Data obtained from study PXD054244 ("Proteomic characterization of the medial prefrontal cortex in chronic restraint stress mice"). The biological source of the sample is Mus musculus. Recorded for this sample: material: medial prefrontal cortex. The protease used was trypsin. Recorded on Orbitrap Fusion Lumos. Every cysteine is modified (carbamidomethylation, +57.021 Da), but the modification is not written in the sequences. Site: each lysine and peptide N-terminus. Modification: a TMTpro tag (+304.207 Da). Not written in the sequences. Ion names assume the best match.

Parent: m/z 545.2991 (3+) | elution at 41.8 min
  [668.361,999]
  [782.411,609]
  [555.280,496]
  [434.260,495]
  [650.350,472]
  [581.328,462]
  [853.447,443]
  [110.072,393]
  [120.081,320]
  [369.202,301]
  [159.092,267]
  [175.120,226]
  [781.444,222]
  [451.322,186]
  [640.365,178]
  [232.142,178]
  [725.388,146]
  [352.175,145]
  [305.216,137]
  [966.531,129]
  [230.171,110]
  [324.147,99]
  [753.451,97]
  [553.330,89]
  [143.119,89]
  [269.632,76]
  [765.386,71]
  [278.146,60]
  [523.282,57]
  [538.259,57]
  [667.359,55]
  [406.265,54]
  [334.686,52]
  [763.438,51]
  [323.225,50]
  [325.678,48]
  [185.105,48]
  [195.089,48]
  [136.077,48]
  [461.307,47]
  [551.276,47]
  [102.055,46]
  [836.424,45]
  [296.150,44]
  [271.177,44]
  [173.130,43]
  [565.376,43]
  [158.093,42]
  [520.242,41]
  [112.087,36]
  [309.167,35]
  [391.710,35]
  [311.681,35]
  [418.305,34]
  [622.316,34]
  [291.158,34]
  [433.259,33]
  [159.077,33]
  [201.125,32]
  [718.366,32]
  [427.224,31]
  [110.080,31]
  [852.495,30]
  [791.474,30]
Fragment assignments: 175.12 y1 +R | 232.14 y2 +G | 369.20 y3 +H | 185.11 y3++ | 555.28 y4 +W | 278.15 y4++ | 334.69 y5++ +I | 725.39 y6 +G | 782.41 y7 +G | 391.71 y7++ | 853.45 y8 +A | 427.22 y8++ | 434.26 b1 +E | 581.33 b2 +F | 668.36 b3 +S | 781.44 b4 +L | 966.53 b7 +AGG | 158.09 y1-NH3 | 352.18 y3-NH3 | 538.26 y4-NH3 | 269.63 y4-NH3++ | 765.39 y7-NH3 | 836.42 y8-NH3 | 650.35 b3-H2O | 763.44 b4-H2O | 406.27 a1 | 553.33 a2 | 640.37 a3 | 753.45 a4 | 173.13 SL-CO internal | 195.09 HG internal | 201.13 SL internal | 296.15 WH-CO internal | 324.15 WH internal | 102.06 imm(E) | 110.07 imm(H) | 112.09 imm(R-NH3) | 120.08 imm(F) | 159.09 imm(W) | 305.22 cleaved tag
What it could be:
1) EFSLAGGIWHGR [0.99]
Backbone bonds with an ion: 11 of 11
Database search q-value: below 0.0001